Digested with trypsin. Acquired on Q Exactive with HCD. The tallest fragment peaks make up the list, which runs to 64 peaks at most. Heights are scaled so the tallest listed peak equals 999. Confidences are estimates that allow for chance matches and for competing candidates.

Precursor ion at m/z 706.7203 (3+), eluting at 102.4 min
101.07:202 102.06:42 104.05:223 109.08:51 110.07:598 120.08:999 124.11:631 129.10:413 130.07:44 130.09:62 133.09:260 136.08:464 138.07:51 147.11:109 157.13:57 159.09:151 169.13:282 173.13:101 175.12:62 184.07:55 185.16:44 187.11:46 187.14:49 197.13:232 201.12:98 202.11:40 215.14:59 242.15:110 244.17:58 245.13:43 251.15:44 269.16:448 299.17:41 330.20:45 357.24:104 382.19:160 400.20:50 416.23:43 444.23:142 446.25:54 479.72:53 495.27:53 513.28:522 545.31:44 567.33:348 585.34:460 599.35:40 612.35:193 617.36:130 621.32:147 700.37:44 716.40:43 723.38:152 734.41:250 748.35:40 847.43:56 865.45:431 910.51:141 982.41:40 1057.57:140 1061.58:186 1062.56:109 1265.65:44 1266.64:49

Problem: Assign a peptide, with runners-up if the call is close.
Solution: KYETVIMPVFGIQVPFHI - firm, 99%

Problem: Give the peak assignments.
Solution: 101.07 imm Q | 102.06 imm E | 104.05 imm M | 110.07 imm H | 120.08 imm F | 136.08 imm Y | 169.13 internal PV-CO | 173.13 internal TV-CO | 197.13 internal PV | 201.12 internal TV | 242.15 internal IQ | 245.13 internal IM | 251.15 y2-H2O | 269.16 y2 | 299.17 internal GIQ | 382.19 internal PFH | 416.23 y3 | 495.27 y4-H2O | 513.28 y4 | 612.35 y5 | 621.32 b5 | 716.40 b6-H2O | 723.38 y6-NH3 | 734.41 b6 | 847.43 b7-H2O | 865.45 b7 | 910.51 y8 | 1057.57 y9 | 1061.58 b9 | 1265.65 b11 | 1266.64 b11 13C

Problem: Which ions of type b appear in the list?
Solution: b5, b6, b7, b9 and b11.

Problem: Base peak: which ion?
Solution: The peak at m/z 120.08 belongs to imm F, i.e. the immonium ion of phenylalanine.

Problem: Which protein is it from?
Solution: FACT complex subunit spt16 (dre4, Q8IRG6), residues 540 to 557.